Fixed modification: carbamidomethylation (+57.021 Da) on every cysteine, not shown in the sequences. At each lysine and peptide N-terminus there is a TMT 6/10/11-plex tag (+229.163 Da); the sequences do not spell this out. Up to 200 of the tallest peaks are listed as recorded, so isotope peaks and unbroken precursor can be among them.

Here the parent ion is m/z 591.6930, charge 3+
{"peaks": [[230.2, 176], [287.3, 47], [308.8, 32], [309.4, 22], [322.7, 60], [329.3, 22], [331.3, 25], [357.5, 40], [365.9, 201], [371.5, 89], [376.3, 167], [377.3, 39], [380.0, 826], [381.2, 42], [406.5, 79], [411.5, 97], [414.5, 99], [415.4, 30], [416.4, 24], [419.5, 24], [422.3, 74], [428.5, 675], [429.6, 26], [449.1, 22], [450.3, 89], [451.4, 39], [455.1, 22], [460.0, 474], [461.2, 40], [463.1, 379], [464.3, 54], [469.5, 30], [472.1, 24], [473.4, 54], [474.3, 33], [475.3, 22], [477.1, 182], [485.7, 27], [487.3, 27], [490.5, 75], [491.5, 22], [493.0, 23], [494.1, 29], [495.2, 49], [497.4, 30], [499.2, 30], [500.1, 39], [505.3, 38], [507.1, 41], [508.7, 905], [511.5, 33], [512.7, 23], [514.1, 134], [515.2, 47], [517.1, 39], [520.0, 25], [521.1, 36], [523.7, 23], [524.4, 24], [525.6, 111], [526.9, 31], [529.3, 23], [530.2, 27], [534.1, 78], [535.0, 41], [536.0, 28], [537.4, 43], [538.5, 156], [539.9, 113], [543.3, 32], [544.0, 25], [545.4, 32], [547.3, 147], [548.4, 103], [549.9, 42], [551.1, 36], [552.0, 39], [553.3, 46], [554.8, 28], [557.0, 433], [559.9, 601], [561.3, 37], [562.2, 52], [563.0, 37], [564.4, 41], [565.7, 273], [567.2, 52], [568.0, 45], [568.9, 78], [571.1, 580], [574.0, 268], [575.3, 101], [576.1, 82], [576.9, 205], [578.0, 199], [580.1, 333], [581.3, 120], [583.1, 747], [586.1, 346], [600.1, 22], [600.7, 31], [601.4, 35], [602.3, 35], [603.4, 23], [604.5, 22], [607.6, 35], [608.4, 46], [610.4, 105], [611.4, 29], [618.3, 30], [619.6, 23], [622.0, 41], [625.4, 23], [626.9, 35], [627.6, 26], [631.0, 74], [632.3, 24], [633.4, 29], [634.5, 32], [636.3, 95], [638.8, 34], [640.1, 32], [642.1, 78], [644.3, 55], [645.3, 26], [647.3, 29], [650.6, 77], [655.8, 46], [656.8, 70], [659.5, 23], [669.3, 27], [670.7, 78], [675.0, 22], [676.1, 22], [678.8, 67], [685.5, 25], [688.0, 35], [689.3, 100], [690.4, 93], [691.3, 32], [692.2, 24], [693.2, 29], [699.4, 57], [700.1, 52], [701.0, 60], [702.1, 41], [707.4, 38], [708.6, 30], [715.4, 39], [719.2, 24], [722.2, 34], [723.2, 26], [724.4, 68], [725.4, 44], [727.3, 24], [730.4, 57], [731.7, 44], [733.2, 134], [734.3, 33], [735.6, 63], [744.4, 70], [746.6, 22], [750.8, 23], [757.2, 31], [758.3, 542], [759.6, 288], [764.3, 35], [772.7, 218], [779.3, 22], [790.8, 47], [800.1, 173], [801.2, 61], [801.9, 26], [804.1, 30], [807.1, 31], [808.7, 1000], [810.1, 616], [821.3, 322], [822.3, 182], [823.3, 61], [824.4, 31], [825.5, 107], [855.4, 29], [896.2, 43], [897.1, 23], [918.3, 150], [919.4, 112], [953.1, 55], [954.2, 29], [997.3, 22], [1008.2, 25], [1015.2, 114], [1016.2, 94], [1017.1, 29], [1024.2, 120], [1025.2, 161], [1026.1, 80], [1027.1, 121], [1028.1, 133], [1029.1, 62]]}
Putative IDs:
1. GKNPPPNFSK | 99%
Modifications: only the fixed ones; Molecular formula: C73[13C]12H136N17[15N]3O20; Monoisotopic mass: 1772.0553 Da; Precursor error: +1.0 ppm; Share of listed intensity explained: 28%
Ions assigned: 376.3 (y1), 377.3 (y1 13C), 380.0 (b3++), 411.5 (y5++), 428.5 (b4++), 460.0 (y6++), 463.1 (y2), 477.1 (b5++), 508.7 (y7++), 525.6 (b6++), 610.4 (y3), 611.4 (y3 13C), 644.3 (b2), 645.3 (b2 13C), 758.3 (b3), 821.3 (y5), 822.3 (y5 13C), 855.4 (b4), 918.3 (y6), 919.4 (y6 13C), 1015.2 (y7), 1016.2 (y7 13C)

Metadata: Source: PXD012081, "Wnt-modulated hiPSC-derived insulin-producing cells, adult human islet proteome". Taxonomy: Homo sapiens. Sample details: run type: fraction series; material: hiPSC-derived pancreatic endocrine cells and adult pancreatic islets (mixed in TMT pool); extract: basic pH reversed-phase peptide fraction. Proteins were digested with trypsin. Setup: Orbitrap Fusion, CID. Fragment tolerance: 0.5 m/z.